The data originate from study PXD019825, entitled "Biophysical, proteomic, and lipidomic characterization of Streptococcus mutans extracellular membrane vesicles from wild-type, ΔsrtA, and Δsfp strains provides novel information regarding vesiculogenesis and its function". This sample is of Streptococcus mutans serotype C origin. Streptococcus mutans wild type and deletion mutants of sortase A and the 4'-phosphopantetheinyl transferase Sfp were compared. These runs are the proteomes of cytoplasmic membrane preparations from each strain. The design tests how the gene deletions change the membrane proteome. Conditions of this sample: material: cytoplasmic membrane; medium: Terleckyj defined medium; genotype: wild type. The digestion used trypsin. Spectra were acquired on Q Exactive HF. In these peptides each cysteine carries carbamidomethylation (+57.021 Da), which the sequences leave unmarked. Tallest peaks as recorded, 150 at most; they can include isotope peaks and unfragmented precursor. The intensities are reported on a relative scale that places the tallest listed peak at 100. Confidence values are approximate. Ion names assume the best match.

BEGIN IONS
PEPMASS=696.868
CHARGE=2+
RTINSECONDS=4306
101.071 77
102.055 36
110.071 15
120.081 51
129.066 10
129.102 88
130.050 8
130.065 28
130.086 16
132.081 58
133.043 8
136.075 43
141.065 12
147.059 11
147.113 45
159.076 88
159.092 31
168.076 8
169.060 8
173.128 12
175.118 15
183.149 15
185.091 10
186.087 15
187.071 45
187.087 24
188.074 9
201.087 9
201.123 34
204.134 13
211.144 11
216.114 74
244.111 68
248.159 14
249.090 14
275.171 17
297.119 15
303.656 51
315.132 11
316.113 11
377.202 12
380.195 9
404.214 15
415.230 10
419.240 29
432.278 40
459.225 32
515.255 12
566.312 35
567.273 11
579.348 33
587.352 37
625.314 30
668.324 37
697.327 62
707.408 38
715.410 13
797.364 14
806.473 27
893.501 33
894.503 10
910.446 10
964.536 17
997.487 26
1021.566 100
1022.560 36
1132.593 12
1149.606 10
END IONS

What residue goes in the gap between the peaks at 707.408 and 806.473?
Observed difference: 99.065. Matching residue: valine (V). Residue mass: 99.068.

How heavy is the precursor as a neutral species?
It comes to 1391.721 Da, via (m/z − 1.00728) × 2.

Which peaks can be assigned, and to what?
147.113 -> y1, 248.159 -> y2, 432.278 -> y4, 579.348 -> y5, 707.408 -> y6, 806.473 -> y7, 893.501 -> y8, 964.536 -> y9, 1021.566 -> y10, 1149.606 -> y11, 244.111 -> b2, 129.102 -> y1-H2O, 130.086 -> y1-NH3, 1132.593 -> y11-NH3, 566.312 -> y11-H2O 2+, 668.324 -> b7-H2O, 797.364 -> b8-NH3, 216.114 -> a2, 101.071 -> immonium Q, 120.081 -> immonium F, 159.092 -> immonium W, 894.503 -> y8 iso1

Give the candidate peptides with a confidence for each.
- GWQGASVQFALTK, probability 99%

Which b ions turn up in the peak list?
b2.

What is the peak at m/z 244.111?
What appears at m/z 244.111 is b2, namely the first 2 residues (GW), charge 1+.

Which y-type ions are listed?
y1, y2, y4, y5, y6, y7, y8, y9, y10 and y11.

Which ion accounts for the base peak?
At m/z 1021.566: y10, corresponding to the last 10 residues (GASVQFALTK), charge 1+.